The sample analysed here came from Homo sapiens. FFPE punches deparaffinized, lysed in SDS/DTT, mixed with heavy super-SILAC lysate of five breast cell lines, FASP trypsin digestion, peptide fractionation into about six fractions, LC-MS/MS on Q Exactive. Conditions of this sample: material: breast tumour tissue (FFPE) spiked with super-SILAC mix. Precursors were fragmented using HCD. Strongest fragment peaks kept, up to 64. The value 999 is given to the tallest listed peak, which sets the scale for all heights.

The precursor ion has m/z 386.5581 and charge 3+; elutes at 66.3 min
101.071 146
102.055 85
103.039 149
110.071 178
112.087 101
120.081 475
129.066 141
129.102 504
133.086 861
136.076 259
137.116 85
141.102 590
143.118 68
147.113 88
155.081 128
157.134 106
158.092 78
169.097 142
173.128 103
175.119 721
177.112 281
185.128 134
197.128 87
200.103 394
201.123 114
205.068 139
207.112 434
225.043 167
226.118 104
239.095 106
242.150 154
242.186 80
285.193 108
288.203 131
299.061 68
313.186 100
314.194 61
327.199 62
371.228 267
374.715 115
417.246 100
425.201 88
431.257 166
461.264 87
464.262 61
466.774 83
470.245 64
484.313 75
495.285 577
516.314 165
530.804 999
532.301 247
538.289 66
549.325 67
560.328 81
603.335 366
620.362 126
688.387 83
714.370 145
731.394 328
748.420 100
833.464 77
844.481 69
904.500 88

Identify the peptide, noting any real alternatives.
PAGALQAAFRR - 99%

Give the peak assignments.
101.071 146 immonium Q
102.055 85 ?
103.039 149 ?
110.071 178 ?
112.087 101 immonium R-NH3
120.081 475 immonium F
129.066 141 AG internal
129.102 504 ?
133.086 861 ?
136.076 259 ?
137.116 85 ?
141.102 590 a2
143.118 68 ?
147.113 88 ?
155.081 128 ?
157.134 106 AL-CO internal
158.092 78 y1-NH3
169.097 142 b2
173.128 103 ?
175.119 721 y1
177.112 281 ?
185.128 134 AL internal
197.128 87 ?
200.103 394 QA internal
201.123 114 ?
205.068 139 ?
207.112 434 ?
225.043 167 ?
226.118 104 b3
239.095 106 ?
242.150 154 LQ internal
242.186 80 ?
285.193 108 ?
288.203 131 ?
299.061 68 ?
313.186 100 ALQ internal
314.194 61 y2-NH3
327.199 62 ?
371.228 267 ?
374.715 115 y6^2+
417.246 100 ?
425.201 88 ?
431.257 166 y7^2+
461.264 87 y3-NH3
464.262 61 ?
466.774 83 y8^2+
470.245 64 ?
484.313 75 ?
495.285 577 y9^2+
516.314 165 ?
530.804 999 y10^2+
532.301 247 y4-NH3
538.289 66 ?
549.325 67 y4
560.328 81 ?
603.335 366 y5-NH3
620.362 126 y5
688.387 83 ?
714.370 145 ?
731.394 328 y6-NH3
748.420 100 y6
833.464 77 ?
844.481 69 y7-NH3
904.500 88 ?

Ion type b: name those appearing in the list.
b2 and b3.

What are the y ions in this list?
y1, y4, y5, y6, y7, y8, y9 and y10.